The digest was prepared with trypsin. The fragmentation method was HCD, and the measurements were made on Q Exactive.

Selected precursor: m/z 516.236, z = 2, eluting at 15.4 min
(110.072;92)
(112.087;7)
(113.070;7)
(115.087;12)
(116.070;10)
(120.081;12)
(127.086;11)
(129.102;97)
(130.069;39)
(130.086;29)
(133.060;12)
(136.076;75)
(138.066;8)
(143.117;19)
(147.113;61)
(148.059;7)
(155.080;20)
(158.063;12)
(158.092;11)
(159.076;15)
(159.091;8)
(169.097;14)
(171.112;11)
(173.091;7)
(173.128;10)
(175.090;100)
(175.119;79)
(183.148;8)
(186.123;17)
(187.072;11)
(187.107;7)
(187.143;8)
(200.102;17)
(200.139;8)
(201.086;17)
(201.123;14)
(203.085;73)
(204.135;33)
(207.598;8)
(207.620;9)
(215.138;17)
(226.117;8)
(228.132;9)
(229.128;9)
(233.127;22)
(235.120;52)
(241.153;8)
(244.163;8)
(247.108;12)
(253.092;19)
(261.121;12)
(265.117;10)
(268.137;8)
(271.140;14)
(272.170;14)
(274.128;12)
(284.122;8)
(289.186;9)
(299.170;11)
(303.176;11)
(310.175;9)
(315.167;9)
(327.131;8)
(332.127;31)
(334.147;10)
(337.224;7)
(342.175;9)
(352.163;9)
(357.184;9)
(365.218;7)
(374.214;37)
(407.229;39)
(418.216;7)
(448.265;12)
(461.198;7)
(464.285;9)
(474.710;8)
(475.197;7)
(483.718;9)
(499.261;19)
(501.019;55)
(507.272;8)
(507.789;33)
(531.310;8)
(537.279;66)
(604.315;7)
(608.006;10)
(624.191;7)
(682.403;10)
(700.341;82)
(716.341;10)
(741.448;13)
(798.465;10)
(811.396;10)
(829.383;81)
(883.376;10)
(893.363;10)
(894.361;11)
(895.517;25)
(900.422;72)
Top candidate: MAEYYAQR (very strong)
Modified residues: none | Elemental formula: C45H66N12O14S | Share of listed intensity explained: 35% | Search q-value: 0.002 | Observed mass: 1030.457 Da | Cleavage: one end was not made by the enzyme
Assignments: y1 at 175.119; y2 at 303.176; y3 at 374.214; y4 at 537.279; y5 at 700.341; y6 at 829.383; y7 at 900.422; b2 at 203.085; b3 at 332.127; y1-NH3 at 158.092; y3-NH3 at 357.184; a2 at 175.090; R-NH3 immonium at 112.087; Y immonium at 136.076